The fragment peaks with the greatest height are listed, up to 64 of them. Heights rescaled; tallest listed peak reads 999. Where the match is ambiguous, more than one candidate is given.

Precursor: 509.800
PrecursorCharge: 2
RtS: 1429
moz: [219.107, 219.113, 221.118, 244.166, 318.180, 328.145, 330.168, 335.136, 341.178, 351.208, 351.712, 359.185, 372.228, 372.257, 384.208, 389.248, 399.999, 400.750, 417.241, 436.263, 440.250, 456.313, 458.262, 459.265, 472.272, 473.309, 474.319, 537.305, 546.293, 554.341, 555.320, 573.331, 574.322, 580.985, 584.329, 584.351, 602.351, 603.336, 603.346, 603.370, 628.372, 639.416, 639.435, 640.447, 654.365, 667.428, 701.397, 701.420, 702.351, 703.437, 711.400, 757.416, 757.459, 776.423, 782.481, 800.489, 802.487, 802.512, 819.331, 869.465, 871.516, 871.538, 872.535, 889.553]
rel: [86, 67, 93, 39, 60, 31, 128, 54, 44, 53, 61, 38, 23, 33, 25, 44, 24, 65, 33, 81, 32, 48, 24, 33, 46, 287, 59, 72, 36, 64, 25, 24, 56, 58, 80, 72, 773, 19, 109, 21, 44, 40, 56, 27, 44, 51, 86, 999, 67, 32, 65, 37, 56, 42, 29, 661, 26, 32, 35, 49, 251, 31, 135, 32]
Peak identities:
244.166 y2 +PK
372.257 y3 +K
473.309 y4 +T
602.351 y5 +E
701.420 y6 +V
351.208 y6++
800.489 y7 +V
400.750 y7++
871.516 y8 +A
436.263 y8++
219.113 b2 +FA
318.180 b3 +V
546.293 b5 +VE
782.481 y7-H2O
757.416 b7-H2O
330.168 VET internal
458.262 VETK internal
Sequences that fit:
- FAVVETKPK [firm, 99%]
Modifications: none; Intensity explained: 61%; Cleavages seen: 7 of 8; Species: Candidatus Lokiarchaeum; Measured neutral mass: 1017.585 Da; Order taken from the database: P8-K9

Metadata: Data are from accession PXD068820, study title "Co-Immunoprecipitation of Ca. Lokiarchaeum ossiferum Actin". This sample is of Candidatus Lokiarchaeum ossiferum origin. Recorded for this sample: material: formaldehyde-crosslinked cell lysate; treatment: anti-Lokiactin antibody pull-down; extract: immunoprecipitation, on-bead digest. Protease: trypsin. What were the spectra measured on? timsTOF HT.